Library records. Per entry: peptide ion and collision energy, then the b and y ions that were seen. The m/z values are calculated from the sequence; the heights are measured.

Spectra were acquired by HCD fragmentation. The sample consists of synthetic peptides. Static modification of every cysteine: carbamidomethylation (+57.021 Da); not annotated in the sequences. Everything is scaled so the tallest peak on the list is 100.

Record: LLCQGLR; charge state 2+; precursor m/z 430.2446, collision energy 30
175.119: 5 y1
227.175: 9 b2
317.160: 8 y5^2
345.224: 11 y3
373.703: 5 y6^2
387.206: 2 b3
473.283: 18 y4
633.314: 100 y5
746.398: 27 y6

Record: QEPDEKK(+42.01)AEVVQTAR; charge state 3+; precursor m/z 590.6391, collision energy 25
258.108: 14 b2
287.669: 3 y5^2
337.203: 2 y6^2
347.204: 5 y3
475.262: 15 y4
574.331: 17 y5
586.343: 3 y10^2
650.865: 9 y11^2
673.399: 10 y6
708.378: 4 y12^2
727.326: 2 b6
756.904: 100 y13^2
802.442: 8 y7
873.479: 6 y8
1043.584: 1 y9

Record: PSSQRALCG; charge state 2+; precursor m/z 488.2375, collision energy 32
185.092: 11 b2
236.070: 19 y2
314.164: 4 b6^2
349.154: 2 y3
370.706: 5 b7^2
450.721: 5 b8^2
556.284: 2 b5
576.292: 4 y5
627.321: 5 b6
704.351: 9 y6
740.405: 16 b7
791.383: 51 y7
878.415: 100 y8

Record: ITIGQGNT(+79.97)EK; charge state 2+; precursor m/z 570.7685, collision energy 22
147.113: 6 y1
215.139: 58 b2
276.155: 4 y2
328.223: 2 b3
378.650: 2 y6^2
385.245: 6 b4
457.169: 3 y3
463.703: 74 y8^2
513.303: 7 b5
514.226: 26 y9^2
570.325: 38 b6
628.234: 28 y5
684.367: 2 b7
756.292: 4 y6
813.314: 100 y7
926.398: 86 y8
1027.446: 21 y9

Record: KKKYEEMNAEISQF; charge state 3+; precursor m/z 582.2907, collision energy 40
129.102: 46 b2^2
166.086: 100 y1
257.197: 12 b2
294.145: 6 y2
385.292: 5 b3
469.244: 6 b7^2
526.266: 20 b8^2
548.355: 2 b4
561.784: 34 b9^2
626.306: 33 b10^2
677.398: 7 b5
682.848: 4 b11^2
806.441: 9 b6
937.481: 7 b7
1051.524: 5 b8
1122.561: 6 b9
1251.604: 9 b10

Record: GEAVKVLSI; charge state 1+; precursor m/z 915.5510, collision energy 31
187.071: 13 b2
219.134: 3 y2
258.108: 83 b3
332.218: 2 y3
357.177: 63 b4
485.272: 18 b5
559.381: 22 y5
584.340: 100 b6
658.450: 4 y6
697.424: 48 b7
729.487: 2 y7
784.456: 14 b8

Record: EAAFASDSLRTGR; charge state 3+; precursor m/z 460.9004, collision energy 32
175.119: 3 y1
201.087: 6 b2
272.124: 2 b3
333.188: 3 y3
345.206: 30 y6^2
402.720: 5 y7^2
446.236: 41 y8^2
481.754: 100 y9^2
555.289: 40 y10^2
590.807: 31 y11^2
626.326: 5 y12^2

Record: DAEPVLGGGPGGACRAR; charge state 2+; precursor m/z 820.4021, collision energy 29
175.119: 5 y1
187.071: 5 b2
246.156: 2 y2
316.114: 4 b3
413.167: 4 b4
508.246: 2 y11^2
512.235: 3 b5
564.788: 2 y12^2
625.319: 2 b6
662.849: 74 y14^2
727.370: 6 y15^2
739.362: 2 b8
762.889: 100 y16^2
958.464: 2 y10
1015.485: 5 y11
1128.569: 3 y12
1324.690: 2 y14
1465.685: 3 b16

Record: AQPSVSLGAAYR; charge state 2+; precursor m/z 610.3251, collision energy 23
200.103: 34 b2
510.777: 100 y10^2
537.278: 5 y5
650.362: 1 y6
737.394: 4 y7
836.462: 1 y8
1020.547: 27 y10